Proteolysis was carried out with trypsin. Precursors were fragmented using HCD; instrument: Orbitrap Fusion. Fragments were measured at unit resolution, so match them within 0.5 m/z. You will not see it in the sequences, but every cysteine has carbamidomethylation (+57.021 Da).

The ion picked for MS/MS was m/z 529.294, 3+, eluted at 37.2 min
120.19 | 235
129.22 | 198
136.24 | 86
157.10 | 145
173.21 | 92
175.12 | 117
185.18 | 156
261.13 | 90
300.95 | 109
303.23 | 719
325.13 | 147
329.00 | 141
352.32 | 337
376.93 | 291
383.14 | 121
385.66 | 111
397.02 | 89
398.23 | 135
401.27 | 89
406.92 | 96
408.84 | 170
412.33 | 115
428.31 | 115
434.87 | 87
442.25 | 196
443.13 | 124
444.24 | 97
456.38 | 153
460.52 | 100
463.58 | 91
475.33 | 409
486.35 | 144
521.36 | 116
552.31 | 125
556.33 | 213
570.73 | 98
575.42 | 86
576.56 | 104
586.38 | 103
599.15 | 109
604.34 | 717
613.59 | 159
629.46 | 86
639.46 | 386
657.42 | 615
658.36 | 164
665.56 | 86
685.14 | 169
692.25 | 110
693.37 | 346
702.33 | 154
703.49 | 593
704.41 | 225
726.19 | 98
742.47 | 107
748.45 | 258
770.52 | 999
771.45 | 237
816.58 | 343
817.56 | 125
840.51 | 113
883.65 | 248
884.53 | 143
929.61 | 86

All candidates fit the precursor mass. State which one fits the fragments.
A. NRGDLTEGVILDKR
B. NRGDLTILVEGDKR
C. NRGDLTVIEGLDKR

Choice B, NRGDLTILVEGDKR. b and y ions matched in the spectrum: 10 for A, 19 for B and 11 for C.

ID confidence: 0.99
Matched peaks: 136.24 -> b(2)²⁺; 175.12 -> y(1); 303.23 -> y(2); 352.32 -> y(6)²⁺; 401.27 -> y(3)-NH3; 408.84 -> y(7)²⁺; 442.25 -> b(8)²⁺; 475.33 -> y(4); 556.33 -> b(5); 586.38 -> y(5)-H2O; 604.34 -> y(5); 639.46 -> b(6)-H2O; 657.42 -> b(6); 703.49 -> y(6); 704.41 -> y(6)+i; 770.52 -> b(7); 771.45 -> b(7)+i; 816.58 -> y(7); 817.56 -> y(7)+i; 883.65 -> b(8); 884.53 -> b(8)+i; 929.61 -> y(8)